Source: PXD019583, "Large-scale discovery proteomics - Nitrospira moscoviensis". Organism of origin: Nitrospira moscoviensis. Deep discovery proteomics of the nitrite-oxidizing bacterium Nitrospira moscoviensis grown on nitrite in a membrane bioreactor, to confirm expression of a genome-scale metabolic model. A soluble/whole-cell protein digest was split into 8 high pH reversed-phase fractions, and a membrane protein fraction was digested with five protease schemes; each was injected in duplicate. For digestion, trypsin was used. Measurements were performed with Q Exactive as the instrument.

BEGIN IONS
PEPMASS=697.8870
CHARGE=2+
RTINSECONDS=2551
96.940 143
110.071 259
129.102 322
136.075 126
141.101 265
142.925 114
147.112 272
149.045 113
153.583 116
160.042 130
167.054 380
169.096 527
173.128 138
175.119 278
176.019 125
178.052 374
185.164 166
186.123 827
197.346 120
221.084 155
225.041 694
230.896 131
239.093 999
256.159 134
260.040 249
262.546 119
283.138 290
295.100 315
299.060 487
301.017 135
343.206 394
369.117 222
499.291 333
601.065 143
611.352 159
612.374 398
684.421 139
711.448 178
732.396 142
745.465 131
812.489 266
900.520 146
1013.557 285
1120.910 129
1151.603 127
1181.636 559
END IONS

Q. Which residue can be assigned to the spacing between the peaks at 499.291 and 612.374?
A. For a gap of 113.083, the match is leucine or isoleucine (L/I), with residue mass 113.084.

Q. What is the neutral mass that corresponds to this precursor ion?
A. The calculation (m/z − 1.00728) × 2 returns 1393.759 Da.

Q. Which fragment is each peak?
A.
y1	175.119
a2	186.123
internal PAN	283.138
y3	343.206
y5	499.291
y6	612.374
y7	711.448
y8	812.489
y10	1013.557
y12	1181.636

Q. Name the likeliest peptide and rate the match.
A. NVPANSTVIGVPAR
Match confidence: 99%

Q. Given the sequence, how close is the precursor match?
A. The error is -6.0 ppm relative to the theoretical m/z of 697.8912.

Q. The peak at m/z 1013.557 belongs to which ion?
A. The ion y10 gives the peak at m/z 1013.557; it corresponds to the last 10 residues (NSTVIGVPAR), charge 1+.

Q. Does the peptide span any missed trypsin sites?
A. No.